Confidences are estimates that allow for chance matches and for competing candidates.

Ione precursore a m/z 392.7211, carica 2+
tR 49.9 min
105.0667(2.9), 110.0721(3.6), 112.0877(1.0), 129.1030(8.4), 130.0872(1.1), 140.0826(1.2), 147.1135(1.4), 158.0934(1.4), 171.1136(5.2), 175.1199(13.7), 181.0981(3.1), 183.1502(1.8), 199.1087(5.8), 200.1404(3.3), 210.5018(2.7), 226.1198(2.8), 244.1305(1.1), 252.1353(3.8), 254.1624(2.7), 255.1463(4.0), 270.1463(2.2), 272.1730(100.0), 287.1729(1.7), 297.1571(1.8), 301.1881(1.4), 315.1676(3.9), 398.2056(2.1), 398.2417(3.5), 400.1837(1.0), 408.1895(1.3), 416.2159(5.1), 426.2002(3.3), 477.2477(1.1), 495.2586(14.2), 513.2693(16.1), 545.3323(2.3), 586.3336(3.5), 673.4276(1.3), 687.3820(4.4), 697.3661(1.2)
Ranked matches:
- PTAKDPR | 0.99
Modifications: none
Elemental formula: C33H57N11O11
Monoisotopic mass: 783.4239 Da
Share of listed intensity explained: 82%
Bonds covered: 6 of 6
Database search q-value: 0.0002
From protein: Glutamate dehydrogenase, mitochondrial (Gdh, P54385)
Species: Drosophila melanogaster
Residues whose order the peaks leave open: none
Peaks accounted for: y2 (272.1730), b5 (513.2693), b5-18 (495.2586), y1 (175.1199), b2 (199.1087), a2 (171.1136), int(TAKD) (416.2159), y6 (687.3820), y2-17 (255.1463), int(AKD) (315.1676), b3-18 (252.1353), y5 (586.3336), b4 (398.2417), int(AK) (200.1404), b2-18 (181.0981), y2-18 (254.1624), b3 (270.1463), y1-17 (158.0934), int(TAK) (301.1881), int(KD) (244.1305), R-17 immonium (112.0877)

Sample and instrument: organism=Drosophila melanogaster. Proteolysis was carried out with trypsin. The method of fragmentation was HCD.